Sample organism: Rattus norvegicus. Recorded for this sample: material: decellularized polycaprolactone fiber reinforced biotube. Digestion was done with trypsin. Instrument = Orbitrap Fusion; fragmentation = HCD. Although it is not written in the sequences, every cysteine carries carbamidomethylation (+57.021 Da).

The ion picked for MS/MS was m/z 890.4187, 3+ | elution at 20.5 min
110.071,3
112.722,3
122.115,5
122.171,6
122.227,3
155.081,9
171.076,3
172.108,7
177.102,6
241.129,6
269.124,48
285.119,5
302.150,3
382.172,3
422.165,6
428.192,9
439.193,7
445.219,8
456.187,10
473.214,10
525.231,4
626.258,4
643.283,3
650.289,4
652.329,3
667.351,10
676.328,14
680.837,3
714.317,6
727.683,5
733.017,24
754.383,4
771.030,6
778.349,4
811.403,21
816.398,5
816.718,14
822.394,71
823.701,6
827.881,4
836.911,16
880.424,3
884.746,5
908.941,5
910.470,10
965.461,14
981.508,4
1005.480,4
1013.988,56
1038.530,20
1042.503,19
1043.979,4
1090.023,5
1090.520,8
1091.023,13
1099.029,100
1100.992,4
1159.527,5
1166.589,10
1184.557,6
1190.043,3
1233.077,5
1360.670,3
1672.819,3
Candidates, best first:
1. GFPGNP[Oxidation]GPP[Oxidation]GSP[Oxidation]GAAGHQGAVGSP[Oxidation]GPAGPR - 0.65
Peaks accounted for:
  110.071 imm. H
  155.081 PG internal
  171.076 P[Oxidation]G internal
  177.102 a2
  269.124 PGN internal
  285.119 GNP[Oxidation] internal
  302.150 b3
  382.172 PGNP[Oxidation] internal
  439.193 PGNP[Oxidation]G internal
  445.219 a5
  456.187 b5-NH3
  473.214 b5
  525.231 P[Oxidation]GPP[Oxidation]GS internal
  626.258 b7-NH3
  643.283 b7
  652.329 y14²⁺
  667.351 y7
  680.837 y15²⁺
  754.383 y8
  811.403 y9
  822.394 y28³⁺
  836.911 y19²⁺
  880.424 y20²⁺
  884.746 precursor-NH3³⁺
  908.941 y21²⁺
  910.470 y10
  965.461 y22²⁺
  981.508 y11
  1005.480 y23-NH3²⁺
  1013.988 y23²⁺
  1038.530 y12
  1042.503 y24²⁺
  1090.023 y25-H2O²⁺
  1090.520 y25-NH3²⁺
  1091.023 y25-NH3²⁺ 13C
  1099.029 y25²⁺
  1166.589 y13
  1184.557 y27²⁺
  1233.077 y28²⁺
  1360.670 y15
  1672.819 y19